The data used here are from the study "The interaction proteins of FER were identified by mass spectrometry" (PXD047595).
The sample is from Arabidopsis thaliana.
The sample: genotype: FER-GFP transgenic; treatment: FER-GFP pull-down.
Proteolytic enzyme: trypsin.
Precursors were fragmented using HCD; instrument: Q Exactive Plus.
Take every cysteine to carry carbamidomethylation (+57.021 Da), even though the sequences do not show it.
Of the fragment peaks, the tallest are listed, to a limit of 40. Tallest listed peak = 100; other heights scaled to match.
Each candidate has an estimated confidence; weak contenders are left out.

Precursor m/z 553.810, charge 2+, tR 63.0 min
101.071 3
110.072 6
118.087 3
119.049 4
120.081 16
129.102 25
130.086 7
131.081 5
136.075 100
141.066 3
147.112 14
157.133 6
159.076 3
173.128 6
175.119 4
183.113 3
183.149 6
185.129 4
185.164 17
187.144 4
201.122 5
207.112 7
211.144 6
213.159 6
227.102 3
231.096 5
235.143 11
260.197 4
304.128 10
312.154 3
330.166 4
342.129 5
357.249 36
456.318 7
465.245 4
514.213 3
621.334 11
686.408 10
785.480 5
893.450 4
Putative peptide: GTYVTEVPLK
Estimated probability: 99%
Elemental formula: C51H83N11O16
Monoisotopic mass: 1105.6019 Da
Cleavages seen: 7 of 9
Order taken from the database: G1-T2, T5-E6
Fragment annotation:
y1-H2O: 129.10
y1-NH3: 130.09
a2: 131.08
imm Y: 136.08
b2-H2O: 141.07
y1: 147.11
b2: 159.08
int(VT-CO): 173.13
int(VT-H2O): 183.11
int(PL-CO): 183.15
int(VT): 201.12
int(PL): 211.14
int(TE): 231.10
y2: 260.20
b3-H2O: 304.13
int(VTE-H2O): 312.15
int(VTE): 330.17
y3: 357.25
y4: 456.32
y6: 686.41
y7: 785.48